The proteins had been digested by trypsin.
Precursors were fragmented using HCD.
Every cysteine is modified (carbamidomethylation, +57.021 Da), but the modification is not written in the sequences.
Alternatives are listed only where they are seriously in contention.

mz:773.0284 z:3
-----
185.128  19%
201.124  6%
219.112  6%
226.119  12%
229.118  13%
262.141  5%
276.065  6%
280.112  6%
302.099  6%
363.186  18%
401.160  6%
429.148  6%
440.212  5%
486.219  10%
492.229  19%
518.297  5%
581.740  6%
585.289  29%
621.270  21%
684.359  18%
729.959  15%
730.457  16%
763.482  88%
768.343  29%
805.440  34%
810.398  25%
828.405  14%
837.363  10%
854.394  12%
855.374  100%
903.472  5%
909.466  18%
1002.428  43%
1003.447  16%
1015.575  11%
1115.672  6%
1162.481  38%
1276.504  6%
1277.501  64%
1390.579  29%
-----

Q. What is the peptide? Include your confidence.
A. ALADDVVGSVLDCFSFQ[Deamidated]ETDK
Match confidence: very high, 99%

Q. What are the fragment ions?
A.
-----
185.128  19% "b2"
201.124  6% "LD-CO internal"
219.112  6% "?"
226.119  12% "?"
229.118  13% "LD internal"
262.141  5% "y2"
276.065  6% "DC internal"
280.112  6% "?"
302.099  6% "ADD internal"
363.186  18% "y3"
401.160  6% "?"
429.148  6% "?"
440.212  5% "?"
486.219  10% "b5"
492.229  19% "y4"
518.297  5% "?"
581.740  6% "y9²⁺"
585.289  29% "b6"
621.270  21% "y5"
684.359  18% "b7"
729.959  15% "?"
730.457  16% "?"
763.482  88% "?"
768.343  29% "y6"
805.440  34% "?"
810.398  25% "b9-H2O"
828.405  14% "b9"
837.363  10% "y7-H2O"
854.394  12% "?"
855.374  100% "y7"
903.472  5% "?"
909.466  18% "b10-H2O"
1002.428  43% "y8"
1003.447  16% "?"
1015.575  11% "?"
1115.672  6% "?"
1162.481  38% "y9"
1276.504  6% "?"
1277.501  64% "y10"
1390.579  29% "y11"
-----

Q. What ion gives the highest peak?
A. m/z 855.374 is assigned as y7, that is, the last 7 residues (SFQETDK), charge 1+.

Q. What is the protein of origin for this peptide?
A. Tubulin-specific chaperone D (TBCD, Q9BTW9), residues 394 to 414.

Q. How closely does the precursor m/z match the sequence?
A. By calculation the m/z is 773.0229, which means an error of +7.2 ppm.